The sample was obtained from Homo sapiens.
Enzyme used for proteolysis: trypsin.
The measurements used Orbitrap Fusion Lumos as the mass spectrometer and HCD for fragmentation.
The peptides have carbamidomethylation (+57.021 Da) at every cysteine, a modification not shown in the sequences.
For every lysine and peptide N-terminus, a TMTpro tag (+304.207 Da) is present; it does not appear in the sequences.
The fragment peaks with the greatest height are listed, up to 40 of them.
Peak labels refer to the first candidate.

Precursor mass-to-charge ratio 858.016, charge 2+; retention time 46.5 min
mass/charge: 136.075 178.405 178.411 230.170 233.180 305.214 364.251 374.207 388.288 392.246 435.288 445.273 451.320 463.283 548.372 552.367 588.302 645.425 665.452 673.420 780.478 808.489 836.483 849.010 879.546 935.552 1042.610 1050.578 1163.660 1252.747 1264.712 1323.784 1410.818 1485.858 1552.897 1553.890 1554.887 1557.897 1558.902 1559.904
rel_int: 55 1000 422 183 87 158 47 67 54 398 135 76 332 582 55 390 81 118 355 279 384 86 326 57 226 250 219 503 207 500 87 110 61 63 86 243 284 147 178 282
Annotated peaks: imm(Y) 136.075, whole tag 305.214, a1 364.251, int. PLY 374.207, b1 392.246, a2 435.288, b2-H2O 445.273, y1 451.320, b2 463.283, y2 552.367, int. PLYVD 588.302, a4 645.425, y3 665.452, b4 673.420, y4 780.478, a5 808.489, b5 836.483, prec-H2O 2+ 849.010, y5 879.546, b6 935.552, y6 1042.610, b7 1050.578, b8 1163.660, y8 1252.747, b9 1264.712, y9 1323.784
Hits: {"SAPLYVDITK": "99%"}
PTMs: only the fixed ones; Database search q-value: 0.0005; Protein match: DNA-directed RNA polymerase II subunit RPB2 (POLR2B, P30876); Precursor neutral mass: 1714.017 Da; Specificity: one end was not made by the enzyme